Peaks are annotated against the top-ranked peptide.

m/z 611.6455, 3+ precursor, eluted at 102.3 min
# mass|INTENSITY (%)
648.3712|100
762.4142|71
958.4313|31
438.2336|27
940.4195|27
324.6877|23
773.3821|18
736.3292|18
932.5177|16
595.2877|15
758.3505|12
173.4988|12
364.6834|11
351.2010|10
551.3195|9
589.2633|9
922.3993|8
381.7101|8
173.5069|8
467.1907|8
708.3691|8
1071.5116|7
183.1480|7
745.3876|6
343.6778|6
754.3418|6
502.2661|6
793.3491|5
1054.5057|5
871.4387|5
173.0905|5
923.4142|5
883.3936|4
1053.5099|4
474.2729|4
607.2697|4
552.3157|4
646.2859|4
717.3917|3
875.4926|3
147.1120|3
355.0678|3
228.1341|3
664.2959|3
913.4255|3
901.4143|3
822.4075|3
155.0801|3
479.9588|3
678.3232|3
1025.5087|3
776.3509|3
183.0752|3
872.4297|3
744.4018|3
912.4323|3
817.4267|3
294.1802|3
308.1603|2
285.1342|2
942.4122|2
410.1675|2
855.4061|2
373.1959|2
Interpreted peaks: 147.1120 y1+ | 173.0905 a2+ | 183.0752 b2-H2O+ | 228.1341 int. IN | 294.1802 y2+ | 324.6877 y6++ | 351.2010 y3+ | 373.1959 y7-NH3++ | 381.7101 y7++ | 410.1675 int. DFF | 438.2336 y4+ | 467.1907 int. DFFG | 502.2661 int. PISGF | 551.3195 y5+ | 589.2633 b5-H2O+ | 607.2697 b5+ | 648.3712 y6+ | 736.3292 b6-H2O+ | 744.4018 y7-H2O+ | 745.3876 y7-NH3+ | 754.3418 b6+ | 762.4142 y7+ | 875.4926 y8+ | 883.3936 b7-H2O+ | 901.4143 b7+ | 932.5177 y9+ | 940.4195 b8-H2O+ | 958.4313 b8+ | 1053.5099 b9-H2O+ | 1054.5057 b9-H2O+ iso1 | 1071.5116 b9+
Likeliest peptide: EAYKDFFGINPISGFK (prob. 99%)
Modified residues: none
Backbone bonds with an ion: 11 of 15
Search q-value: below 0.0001
Order not shown by the fragments: E1-D5

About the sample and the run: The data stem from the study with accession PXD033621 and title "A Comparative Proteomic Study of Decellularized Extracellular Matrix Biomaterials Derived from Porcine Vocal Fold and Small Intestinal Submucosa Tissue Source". Sample source (organism): Sus scrofa. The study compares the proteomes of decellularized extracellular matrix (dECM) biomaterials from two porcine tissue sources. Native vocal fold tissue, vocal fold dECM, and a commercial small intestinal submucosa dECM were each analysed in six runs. Sample details: material: vocal fold; treatment: native (not decellularized). Proteolysis was carried out with trypsin. Measurements were performed with Orbitrap Fusion as the instrument.